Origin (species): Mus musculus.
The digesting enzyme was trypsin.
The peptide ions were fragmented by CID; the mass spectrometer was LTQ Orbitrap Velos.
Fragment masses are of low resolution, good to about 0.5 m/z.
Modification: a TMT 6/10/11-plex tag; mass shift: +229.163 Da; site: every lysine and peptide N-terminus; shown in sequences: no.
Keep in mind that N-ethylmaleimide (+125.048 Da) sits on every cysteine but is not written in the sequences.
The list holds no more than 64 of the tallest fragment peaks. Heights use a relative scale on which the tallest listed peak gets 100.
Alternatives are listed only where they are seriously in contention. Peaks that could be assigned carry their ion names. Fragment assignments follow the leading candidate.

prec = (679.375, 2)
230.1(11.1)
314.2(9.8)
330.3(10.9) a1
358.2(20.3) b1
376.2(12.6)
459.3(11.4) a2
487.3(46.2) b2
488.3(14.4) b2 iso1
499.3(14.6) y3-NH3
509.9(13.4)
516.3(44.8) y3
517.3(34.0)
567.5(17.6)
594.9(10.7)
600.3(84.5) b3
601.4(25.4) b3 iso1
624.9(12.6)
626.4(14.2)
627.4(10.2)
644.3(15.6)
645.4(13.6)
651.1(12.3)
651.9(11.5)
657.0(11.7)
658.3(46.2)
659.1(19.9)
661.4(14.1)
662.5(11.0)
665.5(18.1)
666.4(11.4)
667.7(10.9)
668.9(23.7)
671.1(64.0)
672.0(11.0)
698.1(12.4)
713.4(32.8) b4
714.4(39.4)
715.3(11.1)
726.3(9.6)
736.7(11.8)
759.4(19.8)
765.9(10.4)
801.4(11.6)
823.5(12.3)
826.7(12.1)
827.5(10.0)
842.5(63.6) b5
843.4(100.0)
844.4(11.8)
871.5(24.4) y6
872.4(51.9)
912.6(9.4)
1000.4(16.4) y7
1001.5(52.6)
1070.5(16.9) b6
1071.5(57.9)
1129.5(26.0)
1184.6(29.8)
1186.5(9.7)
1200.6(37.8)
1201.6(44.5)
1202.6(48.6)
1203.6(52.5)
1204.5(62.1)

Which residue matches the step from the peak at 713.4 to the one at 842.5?
Subtraction gives 129.1, which matches the residue mass of glutamate (E) (129.0).

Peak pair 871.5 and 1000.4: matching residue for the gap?
Here the gap is 128.9, a match for glutamate (E) with its residue mass of 129.0.

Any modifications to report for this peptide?
No, nothing to report.

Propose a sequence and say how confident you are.
#1 QELLECIR, probability 0.99